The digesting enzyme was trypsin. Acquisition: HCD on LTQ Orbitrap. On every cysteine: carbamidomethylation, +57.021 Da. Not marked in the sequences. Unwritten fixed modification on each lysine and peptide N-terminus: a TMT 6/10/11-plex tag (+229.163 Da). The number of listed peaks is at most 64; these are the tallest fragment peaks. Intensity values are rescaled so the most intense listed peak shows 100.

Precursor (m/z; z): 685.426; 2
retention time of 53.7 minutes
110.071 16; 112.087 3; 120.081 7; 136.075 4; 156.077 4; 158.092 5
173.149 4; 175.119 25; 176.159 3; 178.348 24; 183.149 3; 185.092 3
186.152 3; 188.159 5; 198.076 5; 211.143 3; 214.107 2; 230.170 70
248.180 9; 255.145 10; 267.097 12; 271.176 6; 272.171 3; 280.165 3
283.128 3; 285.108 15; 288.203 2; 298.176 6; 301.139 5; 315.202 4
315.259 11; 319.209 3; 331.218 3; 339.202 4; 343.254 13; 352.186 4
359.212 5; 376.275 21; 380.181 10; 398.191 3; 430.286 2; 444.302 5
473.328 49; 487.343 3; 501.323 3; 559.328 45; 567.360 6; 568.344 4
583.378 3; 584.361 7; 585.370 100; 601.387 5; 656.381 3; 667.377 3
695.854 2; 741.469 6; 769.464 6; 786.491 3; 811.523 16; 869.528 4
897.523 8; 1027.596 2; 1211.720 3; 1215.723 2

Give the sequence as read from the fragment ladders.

The precursor's neutral mass is 1368.837 Da, given m/z 685.426 and charge 2+.

y series, read from the C-terminus, starting from water plus a proton (19.018):
y1 376.275: +357.257 = K(+229.16)
y2 473.328: +97.053 = P
y3 601.387: +128.059 = Q
y5 811.523: +210.136 = tentatively L/I + P, order unknown
y7 1027.596: +216.073 = tentatively D + T, or E + S, order unknown
Delta mass, final y ion to intact peptide (MH+): 342.25 = L/I with the terminal +229.16

b ladder from the N-terminus, baseline proton = 1.007:
b1 343.254: +342.247 = L/I with the terminal +229.16
b2 444.302: +101.048 = T
b3 559.328: +115.026 = D
b4 656.381: +97.053 = P
b5 769.464: +113.083 = L/I
b6 897.523: +128.059 = Q
From the last b ion to the whole peptide (MH+, less water): 454.31 = tentatively K(+229.16) + P, order unknown

This spectrum was matched to ITDPIQPK, which has a computed mass of 1368.838 Da. The mass differences alone cannot distinguish L from I.

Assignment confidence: 0.99
Peak annotations: 376.275: y1, 473.328: y2, 601.387: y3, 811.523: y5, 1027.596: y7, 343.254: b1, 444.302: b2, 559.328: b3, 656.381: b4, 769.464: b5, 897.523: b6, 583.378: y3-H2O, 584.361: y3-NH3, 315.259: a1, 741.469: a5, 869.528: a6, 339.202: PIQ internal, 230.170: cleaved tag